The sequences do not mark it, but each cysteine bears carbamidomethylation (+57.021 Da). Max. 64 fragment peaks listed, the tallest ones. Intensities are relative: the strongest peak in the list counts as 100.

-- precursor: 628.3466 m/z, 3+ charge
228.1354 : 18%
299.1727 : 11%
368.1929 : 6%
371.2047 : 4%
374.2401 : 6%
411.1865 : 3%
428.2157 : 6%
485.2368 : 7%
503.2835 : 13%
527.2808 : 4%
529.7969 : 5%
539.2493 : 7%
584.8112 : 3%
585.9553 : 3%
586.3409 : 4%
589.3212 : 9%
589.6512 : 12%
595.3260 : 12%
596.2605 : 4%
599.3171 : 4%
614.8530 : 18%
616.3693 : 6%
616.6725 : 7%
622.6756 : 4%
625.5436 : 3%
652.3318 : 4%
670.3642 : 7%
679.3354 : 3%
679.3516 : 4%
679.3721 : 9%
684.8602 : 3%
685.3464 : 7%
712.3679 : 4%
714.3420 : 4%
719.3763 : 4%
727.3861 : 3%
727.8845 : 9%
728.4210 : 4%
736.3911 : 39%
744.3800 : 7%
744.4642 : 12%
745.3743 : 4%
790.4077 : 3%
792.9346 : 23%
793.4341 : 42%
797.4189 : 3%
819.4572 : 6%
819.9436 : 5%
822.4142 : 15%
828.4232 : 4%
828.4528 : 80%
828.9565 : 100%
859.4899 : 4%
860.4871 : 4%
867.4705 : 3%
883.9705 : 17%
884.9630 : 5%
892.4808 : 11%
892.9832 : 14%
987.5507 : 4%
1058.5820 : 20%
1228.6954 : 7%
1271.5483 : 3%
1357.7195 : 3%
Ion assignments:
* 374.2401 = y3
* 503.2835 = y4
* 616.3693 = y5
* 744.4642 = y6
* 859.4899 = y7
* 987.5507 = y8
* 1058.5820 = y9
* 529.7969 = y9++
* 586.3409 = y10++
* 1228.6954 = y11
* 614.8530 = y11++
* 679.3721 = y12++
* 736.3911 = y13++
* 792.9346 = y14++
* 828.4528 = y15++
* 892.4808 = y16++
* 595.3260 = y16+++
* 228.1354 = b2
* 299.1727 = b3
* 712.3679 = b7
* 670.3642 = y12-H2O++
* 727.3861 = y13-H2O++
* 727.8845 = y13-NH3++
* 819.4572 = y15-H2O++
* 819.9436 = y15-NH3++
* 883.9705 = y16-NH3++
* 622.6756 = p-NH3+++
* 428.2157 = int(ALNE)
* 793.4341 = y14++ M+1
* 828.9565 = y15++ M+1
* 860.4871 = y7 M+1
* 892.9832 = y16++ M+1
First choice: VQALNEGLAQDKIELNK
Est. probability: 99%
Chemical formula: C81H139N23O28 | Explained intensity: 76% | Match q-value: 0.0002 | Residues whose order the peaks leave open: L15-K17

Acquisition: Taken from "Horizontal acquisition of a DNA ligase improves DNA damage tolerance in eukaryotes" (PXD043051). Material from Adineta vaga was analysed. Conditions of this sample: material: whole animal soluble protein extract. Digestion: trypsin. The measurements were made on timsTOF Pro.